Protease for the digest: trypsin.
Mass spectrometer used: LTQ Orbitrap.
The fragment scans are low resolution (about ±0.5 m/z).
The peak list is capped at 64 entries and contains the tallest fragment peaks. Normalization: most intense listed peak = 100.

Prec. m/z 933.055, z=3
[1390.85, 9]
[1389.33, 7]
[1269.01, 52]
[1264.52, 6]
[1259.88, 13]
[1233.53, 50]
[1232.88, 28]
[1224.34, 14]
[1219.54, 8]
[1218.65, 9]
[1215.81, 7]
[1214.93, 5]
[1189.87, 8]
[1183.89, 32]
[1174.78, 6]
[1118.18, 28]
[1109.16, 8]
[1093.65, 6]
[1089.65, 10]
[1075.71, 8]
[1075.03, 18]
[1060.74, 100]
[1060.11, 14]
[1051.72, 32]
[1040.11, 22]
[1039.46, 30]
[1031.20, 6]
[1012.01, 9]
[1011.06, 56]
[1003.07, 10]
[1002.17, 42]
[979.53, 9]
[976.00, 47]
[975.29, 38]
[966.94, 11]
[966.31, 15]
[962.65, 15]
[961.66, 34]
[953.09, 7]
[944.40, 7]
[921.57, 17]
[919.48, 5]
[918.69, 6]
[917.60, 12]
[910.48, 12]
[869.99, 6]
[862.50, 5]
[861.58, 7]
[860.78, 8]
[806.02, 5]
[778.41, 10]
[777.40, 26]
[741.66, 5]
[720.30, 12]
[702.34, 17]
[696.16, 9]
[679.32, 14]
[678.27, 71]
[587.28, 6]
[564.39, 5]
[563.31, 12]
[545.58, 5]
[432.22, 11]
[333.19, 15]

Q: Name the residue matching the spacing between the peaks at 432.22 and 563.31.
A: The peaks are 131.09 apart, matching methionine (M) with residue mass 131.04.

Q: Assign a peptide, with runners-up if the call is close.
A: TASC(+57.02)AGTAC(+57.02)VNS(+79.97)FGDEQLAVDMVADK 98%

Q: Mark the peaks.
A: y3 at 333.19; y4 at 432.22; y5 at 563.31; y5 13C at 564.39; y6 at 678.27; y6 13C at 679.32; y13++ at 696.16; b8-H2O at 702.34; b8 at 720.30; b15-H3PO4++ at 741.66; y7 at 777.40; y7 13C at 778.41; b16-H3PO4++ at 806.02; b17-H3PO4++ at 869.99; y9-NH3 at 944.40; y9 at 961.66; y9 13C at 962.65; b18-H2O++ at 966.31; b18++ at 975.29; b10 at 979.53; b19-H2O++ at 1002.17; b19++ at 1011.06; y18++ at 1039.46; b20-H2O++ at 1051.72; b20++ at 1060.74; y19++ at 1075.03; y10 at 1089.65; b11 at 1093.65; b21-H2O++ at 1109.16; b21++ at 1118.18; b22++ or b23-H3PO4++ at 1183.89; y22++ at 1189.87; y11 at 1218.65; b23++ at 1232.88; y24-H3PO4++ at 1264.52; b24++ at 1269.01; y13 at 1390.85

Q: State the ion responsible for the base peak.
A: mz=1060.74; ion=b20++; description=the first 20 residues (TASCAGTACVNSFGDEQLAV), charge 2+